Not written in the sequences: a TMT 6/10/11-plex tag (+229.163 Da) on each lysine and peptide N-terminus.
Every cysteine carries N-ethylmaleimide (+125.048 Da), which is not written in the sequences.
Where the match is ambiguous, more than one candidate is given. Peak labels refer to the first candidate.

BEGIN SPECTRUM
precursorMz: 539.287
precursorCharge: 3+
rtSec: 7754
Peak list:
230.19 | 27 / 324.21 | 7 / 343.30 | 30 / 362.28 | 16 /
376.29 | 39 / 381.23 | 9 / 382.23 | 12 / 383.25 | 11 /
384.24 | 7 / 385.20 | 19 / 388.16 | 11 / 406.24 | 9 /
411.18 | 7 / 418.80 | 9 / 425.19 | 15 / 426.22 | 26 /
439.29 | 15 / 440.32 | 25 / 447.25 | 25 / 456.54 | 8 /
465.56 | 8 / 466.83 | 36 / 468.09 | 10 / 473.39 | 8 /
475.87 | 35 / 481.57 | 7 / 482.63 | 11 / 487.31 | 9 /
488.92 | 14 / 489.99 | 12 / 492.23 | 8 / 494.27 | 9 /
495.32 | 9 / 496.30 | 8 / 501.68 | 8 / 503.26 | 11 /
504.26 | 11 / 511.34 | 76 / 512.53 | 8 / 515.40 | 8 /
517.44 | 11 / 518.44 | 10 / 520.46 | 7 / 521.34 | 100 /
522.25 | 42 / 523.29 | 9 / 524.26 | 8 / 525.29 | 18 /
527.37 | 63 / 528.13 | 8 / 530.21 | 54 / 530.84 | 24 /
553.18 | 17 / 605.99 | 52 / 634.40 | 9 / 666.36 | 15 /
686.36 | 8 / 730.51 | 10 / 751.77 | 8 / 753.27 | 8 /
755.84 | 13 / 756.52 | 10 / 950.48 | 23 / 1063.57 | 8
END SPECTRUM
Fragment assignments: 343.30 b1+, 388.16 y4-H2O+, 406.24 y4+, 466.83 b6-H2O++, 475.87 b6++, 553.18 y5+, 605.99 b8++, 634.40 b9++, 666.36 y6+, 686.36 b4+, 755.84 b11++, 950.48 b6+, 1063.57 b7+
Leading candidate: LELTTYLFGQDS
Conf.: 0.90
Intensity explained: 23%
Bonds covered: 7 of 11
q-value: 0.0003
Measured neutral mass: 1614.839 Da
Order taken from the database: E2-T4, T5-Y6, Q10-D11

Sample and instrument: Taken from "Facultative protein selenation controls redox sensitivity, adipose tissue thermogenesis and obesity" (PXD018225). Organism: Mus musculus. Proteolysis: trypsin. Acquisition details: instrument LTQ Orbitrap Velos, fragmentation CID. Fragments were measured at unit resolution, so match them within 0.5 m/z.